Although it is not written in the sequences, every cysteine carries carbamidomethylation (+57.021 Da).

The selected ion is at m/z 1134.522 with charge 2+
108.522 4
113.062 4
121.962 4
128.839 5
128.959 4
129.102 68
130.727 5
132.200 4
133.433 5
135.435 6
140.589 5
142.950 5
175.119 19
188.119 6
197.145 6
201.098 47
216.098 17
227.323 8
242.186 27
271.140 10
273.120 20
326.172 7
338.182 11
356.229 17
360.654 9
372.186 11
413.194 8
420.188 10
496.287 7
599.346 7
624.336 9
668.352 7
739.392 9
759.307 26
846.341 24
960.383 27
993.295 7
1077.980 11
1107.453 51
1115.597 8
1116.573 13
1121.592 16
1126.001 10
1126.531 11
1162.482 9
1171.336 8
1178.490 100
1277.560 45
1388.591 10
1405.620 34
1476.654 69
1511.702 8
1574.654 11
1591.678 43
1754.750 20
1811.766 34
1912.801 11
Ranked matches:
1) LKNTGYDAQVAFNSGNSM(diox)YR [strong]
Modifications: dioxidation on M18; Chemical formula: C96H146N28O34S; Calculated monoisotopic mass: 2267.0277 Da; Intensity explained: 66%; Cleavages seen: 16 of 19; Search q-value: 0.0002; Measured neutral mass: 2267.029 Da; Order not shown by the fragments: G15-M18
Assigned peaks:
ion	m/z
y10	1178.490
y13	1476.654
y9	1107.453
y11	1277.560
y14	1591.678
y16	1811.766
y12	1405.620
y8	960.383
b2	242.186
y6	759.307
y7	846.341
internal-NTG	273.120
y15	1754.750
y1	175.119
internal-NT	216.098
b3	356.229
y14-17	1574.654
y2	338.182
y19^2	1077.980
y17	1912.801
y12-17	1388.591
precursor-17^2	1126.001
internal-AFNS	420.188
b5-18	496.287

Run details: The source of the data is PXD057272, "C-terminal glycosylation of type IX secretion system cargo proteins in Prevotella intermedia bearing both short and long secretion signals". Source organism: Prevotella intermedia ATCC 25611 = DSM 20706. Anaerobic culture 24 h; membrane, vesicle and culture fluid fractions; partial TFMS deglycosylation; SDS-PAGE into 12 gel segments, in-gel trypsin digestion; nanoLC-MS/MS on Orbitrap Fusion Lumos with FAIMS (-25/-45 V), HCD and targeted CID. Conditions of this sample: strain: ATCC 25611; medium: brain-heart infusion and tryptic soy broth with hemin, vitamin K and cysteine; time: 24 h growth. Protein digestion was performed with trypsin. MS instrument: Orbitrap Fusion Lumos.